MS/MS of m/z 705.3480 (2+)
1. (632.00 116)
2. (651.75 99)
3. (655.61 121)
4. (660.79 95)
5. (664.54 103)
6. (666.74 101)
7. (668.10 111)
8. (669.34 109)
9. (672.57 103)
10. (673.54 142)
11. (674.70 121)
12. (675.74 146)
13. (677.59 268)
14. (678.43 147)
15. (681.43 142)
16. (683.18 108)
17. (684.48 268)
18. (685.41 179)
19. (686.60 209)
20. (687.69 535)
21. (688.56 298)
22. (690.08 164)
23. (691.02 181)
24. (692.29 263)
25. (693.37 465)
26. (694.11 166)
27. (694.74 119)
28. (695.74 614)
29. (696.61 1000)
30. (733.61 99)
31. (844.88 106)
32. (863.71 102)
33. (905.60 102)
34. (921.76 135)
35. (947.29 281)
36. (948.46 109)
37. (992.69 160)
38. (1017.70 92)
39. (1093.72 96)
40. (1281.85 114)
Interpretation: KGMTAEDVNAAFR (99%)
Mods: none; Molecular formula: C59H96N18O20S; Mass error: +3.2 ppm; Backbone bonds with an ion: 6 of 12; Stretches of unproven order: G2-M3, E6-D7, V8-A10, A11-R13
Peak annotations: 677.59: y(6), 678.43: y(6) M+1, 696.61: parent-H2O^2+, 733.61: b(7), 921.76: y(8), 992.69: y(9), 1017.70: b(10), 1093.72: y(10), 1281.85: y(12)

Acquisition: Species: Selaginella moellendorffii. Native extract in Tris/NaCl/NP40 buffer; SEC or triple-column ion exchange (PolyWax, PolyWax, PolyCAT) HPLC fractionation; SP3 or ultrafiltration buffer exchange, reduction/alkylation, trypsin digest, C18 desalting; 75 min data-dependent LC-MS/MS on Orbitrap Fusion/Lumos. Recorded for this sample: run type: fraction series; material: green tissue; extract: native protein extract, size exclusion chromatography; fraction: SEC fraction 20. Cleavage enzyme: trypsin. MS used: Orbitrap Fusion Lumos. Low-resolution MS/MS; allow 0.5 m/z on fragment masses.